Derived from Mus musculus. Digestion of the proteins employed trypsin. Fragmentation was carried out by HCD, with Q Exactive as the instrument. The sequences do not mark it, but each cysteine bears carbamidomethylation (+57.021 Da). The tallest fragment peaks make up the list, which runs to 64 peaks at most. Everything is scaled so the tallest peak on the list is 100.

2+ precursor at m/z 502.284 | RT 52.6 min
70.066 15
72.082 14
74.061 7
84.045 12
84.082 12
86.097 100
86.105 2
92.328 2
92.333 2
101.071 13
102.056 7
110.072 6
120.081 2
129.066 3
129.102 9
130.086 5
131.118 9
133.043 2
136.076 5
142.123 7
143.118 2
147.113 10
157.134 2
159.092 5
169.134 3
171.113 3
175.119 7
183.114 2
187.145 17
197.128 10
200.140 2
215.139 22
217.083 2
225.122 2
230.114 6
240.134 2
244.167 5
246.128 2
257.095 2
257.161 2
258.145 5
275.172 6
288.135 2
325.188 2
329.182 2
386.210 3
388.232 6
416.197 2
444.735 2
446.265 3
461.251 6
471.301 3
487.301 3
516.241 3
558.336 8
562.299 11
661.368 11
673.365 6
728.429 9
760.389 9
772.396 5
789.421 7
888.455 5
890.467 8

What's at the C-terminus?
Lysine, i.e. K.

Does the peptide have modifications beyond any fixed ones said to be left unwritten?
No modifications to list.

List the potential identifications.
1. ITQVTWQK | confident

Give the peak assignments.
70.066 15 unassigned
72.082 14 immonium V
74.061 7 immonium T
84.045 12 immonium Q-NH3
84.082 12 immonium K-NH3
86.097 100 immonium L/I
86.105 2 unassigned
92.328 2 unassigned
92.333 2 unassigned
101.071 13 immonium Q
102.056 7 unassigned
110.072 6 unassigned
120.081 2 unassigned
129.066 3 unassigned
129.102 9 y1-H2O+
130.086 5 y1-NH3+
131.118 9 unassigned
133.043 2 unassigned
136.076 5 unassigned
142.123 7 unassigned
143.118 2 unassigned
147.113 10 y1+
157.134 2 unassigned
159.092 5 immonium W
169.134 3 unassigned
171.113 3 unassigned
175.119 7 unassigned
183.114 2 unassigned
187.145 17 a2+
197.128 10 b2-H2O+
200.140 2 unassigned
215.139 22 b2+
217.083 2 unassigned
225.122 2 unassigned
230.114 6 int(TQ)
240.134 2 unassigned
244.167 5 unassigned
246.128 2 unassigned
257.095 2 unassigned
257.161 2 y2-H2O+
258.145 5 y2-NH3+
275.172 6 y2+
288.135 2 int(TW)
325.188 2 b3-H2O+
329.182 2 int(TQV)
386.210 3 y6-H2O++
388.232 6 unassigned
416.197 2 unassigned
444.735 2 unassigned
446.265 3 unassigned
461.251 6 y3+
471.301 3 unassigned
487.301 3 unassigned
516.241 3 unassigned
558.336 8 unassigned
562.299 11 y4+
661.368 11 y5+
673.365 6 unassigned
728.429 9 unassigned
760.389 9 unassigned
772.396 5 y6-NH3+
789.421 7 y6+
888.455 5 unassigned
890.467 8 y7+

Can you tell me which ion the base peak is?
What appears at m/z 86.097 is immonium L/I, namely the immonium ion of leucine or isoleucine.

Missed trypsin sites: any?
It has none.

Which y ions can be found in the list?
y1, y2, y3, y4, y5, y6 and y7.

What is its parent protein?
Nectin-1 (Nectin1, Q9JKF6), residues 62 to 69.